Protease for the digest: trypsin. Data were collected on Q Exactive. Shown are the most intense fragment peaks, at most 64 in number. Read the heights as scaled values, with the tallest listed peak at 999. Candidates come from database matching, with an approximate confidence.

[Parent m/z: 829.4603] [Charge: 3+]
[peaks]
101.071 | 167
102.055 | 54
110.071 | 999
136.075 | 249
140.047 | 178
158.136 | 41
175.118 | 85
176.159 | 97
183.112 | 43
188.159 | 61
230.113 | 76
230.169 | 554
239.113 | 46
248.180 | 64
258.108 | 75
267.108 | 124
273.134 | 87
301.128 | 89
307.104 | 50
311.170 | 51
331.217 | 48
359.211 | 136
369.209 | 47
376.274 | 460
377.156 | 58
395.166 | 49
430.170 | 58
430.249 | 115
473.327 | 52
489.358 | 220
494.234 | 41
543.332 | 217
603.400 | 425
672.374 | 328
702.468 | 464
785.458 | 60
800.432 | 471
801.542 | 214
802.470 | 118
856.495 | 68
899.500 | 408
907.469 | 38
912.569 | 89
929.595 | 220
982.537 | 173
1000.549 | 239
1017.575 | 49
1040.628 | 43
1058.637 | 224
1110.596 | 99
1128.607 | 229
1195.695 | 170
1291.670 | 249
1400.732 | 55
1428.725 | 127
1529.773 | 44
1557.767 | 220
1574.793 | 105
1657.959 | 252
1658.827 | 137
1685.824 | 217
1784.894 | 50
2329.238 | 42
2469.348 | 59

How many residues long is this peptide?
It contains 17 residues.

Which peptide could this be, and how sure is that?
1. [TMT6plex]-EALEQVTQYHEQVVNLK[TMT6plex] | 99%

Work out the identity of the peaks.
101.071 is imm Q; 102.055 is imm E; 110.071 is imm H; 136.075 is imm Y; 230.113 is TQ internal; 230.169 is intact tag; 239.113 is HE-CO internal; 258.108 is EQ internal; 267.108 is HE internal; 273.134 is YH-CO internal; 301.128 is YH internal; 331.217 is a_1; 359.211 is b_1; 376.274 is y_1; 377.156 is HEQ-H2O internal; 395.166 is HEQ internal; 430.170 is YHE internal; 430.249 is b_2; 489.358 is y_2; 494.234 is HEQV internal; 543.332 is b_3; 603.400 is y_3; 672.374 is b_4; 702.468 is y_4; 800.432 is b_5; 801.542 is y_5; 899.500 is b_6; 912.569 is y_6-NH3; 929.595 is y_6; 982.537 is b_7-H2O; 1000.549 is b_7; 1040.628 is y_7-H2O; 1058.637 is y_7; 1110.596 is b_8-H2O; 1128.607 is b_8; 1195.695 is y_8; 1291.670 is b_9; 1400.732 is a_10; 1428.725 is b_10; 1529.773 is a_11; 1557.767 is b_11; 1685.824 is b_12; 1784.894 is b_13

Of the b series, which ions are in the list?
b1, b2, b3, b4, b5, b6, b7, b8, b9, b10, b11, b12 and b13.

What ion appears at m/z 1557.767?
m/z 1557.767 is labelled b_11, which refers to the first 11 residues (EALEQVTQYHE), charge 1+.

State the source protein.
Dynein axonemal heavy chain 2 (NEMVEDRAFT_v1g173194, A7SQG6), residues 1001 to 1017.

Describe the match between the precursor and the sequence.
The mass error is +0.3 ppm, as the calculated m/z is 829.4600.